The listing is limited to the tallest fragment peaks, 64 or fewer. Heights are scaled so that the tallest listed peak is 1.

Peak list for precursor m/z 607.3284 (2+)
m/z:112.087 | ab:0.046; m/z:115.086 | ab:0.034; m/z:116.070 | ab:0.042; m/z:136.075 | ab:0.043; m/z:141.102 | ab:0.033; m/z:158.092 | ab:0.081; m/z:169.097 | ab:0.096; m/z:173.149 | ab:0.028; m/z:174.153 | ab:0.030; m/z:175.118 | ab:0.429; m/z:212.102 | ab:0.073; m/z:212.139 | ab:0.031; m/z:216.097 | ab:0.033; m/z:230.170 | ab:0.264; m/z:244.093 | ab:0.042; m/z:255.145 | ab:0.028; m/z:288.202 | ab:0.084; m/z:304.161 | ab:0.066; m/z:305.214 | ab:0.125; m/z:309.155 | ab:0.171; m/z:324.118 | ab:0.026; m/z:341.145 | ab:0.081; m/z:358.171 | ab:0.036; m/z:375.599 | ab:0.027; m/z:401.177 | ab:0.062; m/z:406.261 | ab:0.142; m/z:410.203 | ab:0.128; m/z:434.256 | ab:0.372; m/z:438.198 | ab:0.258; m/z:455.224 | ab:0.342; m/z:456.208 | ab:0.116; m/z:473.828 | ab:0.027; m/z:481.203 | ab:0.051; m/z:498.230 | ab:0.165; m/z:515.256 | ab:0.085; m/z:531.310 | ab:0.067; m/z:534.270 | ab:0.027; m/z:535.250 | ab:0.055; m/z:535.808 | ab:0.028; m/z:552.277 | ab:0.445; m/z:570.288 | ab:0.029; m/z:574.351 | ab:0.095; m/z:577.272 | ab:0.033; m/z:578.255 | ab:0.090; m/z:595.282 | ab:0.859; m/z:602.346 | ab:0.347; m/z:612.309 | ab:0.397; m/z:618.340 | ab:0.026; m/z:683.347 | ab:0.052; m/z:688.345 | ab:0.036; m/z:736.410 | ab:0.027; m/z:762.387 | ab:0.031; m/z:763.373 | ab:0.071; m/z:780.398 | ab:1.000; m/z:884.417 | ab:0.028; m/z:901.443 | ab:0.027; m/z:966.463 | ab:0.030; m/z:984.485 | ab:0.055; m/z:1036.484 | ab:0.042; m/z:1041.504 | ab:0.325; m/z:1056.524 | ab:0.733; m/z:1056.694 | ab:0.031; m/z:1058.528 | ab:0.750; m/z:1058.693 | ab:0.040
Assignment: [TMTpro]-EPAPPNER
ID confidence: 0.99
Modified residues: a TMTpro tag on the N-terminus; Elemental formula: C46[13C]7H85N13[15N]2O17; Monoisotopic mass: 1212.6423 Da; Precursor mass error: -0.1 ppm; Backbone bonds with an ion: 6 of 7; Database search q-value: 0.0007; Taxon: Mus musculus; Measured neutral mass: 1212.642 Da
Annotated peaks:
- 112.087: Imm-R-NH3
- 141.102: internal PA-CO
- 158.092: y1-NH3
- 169.097: internal PA
- 175.118: y1
- 212.102: internal PN
- 216.097: internal NE-CO
- 244.093: internal NE
- 304.161: y2
- 305.214: cleaved tag
- 309.155: internal PPN
- 341.145: internal PNE
- 401.177: y3-NH3
- 406.261: a1
- 434.256: b1
- 438.198: internal PPNE
- 498.230: y4-NH3
- 515.256: y4
- 531.310: b2
- 574.351: a3
- 595.282: y5-NH3
- 602.346: b3
- 612.309: y5
- 683.347: y6
- 762.387: y7-H2O
- 763.373: y7-NH3
- 780.398: y7

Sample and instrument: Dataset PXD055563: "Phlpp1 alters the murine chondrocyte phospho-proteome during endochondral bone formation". The sample derives from Mus musculus. Conditions of this sample: material: chondrocytes; extract: total protein (unenriched); fraction: 09. Enzymatic digestion was performed using trypsin. Mass spectrometer used: Orbitrap Fusion Lumos.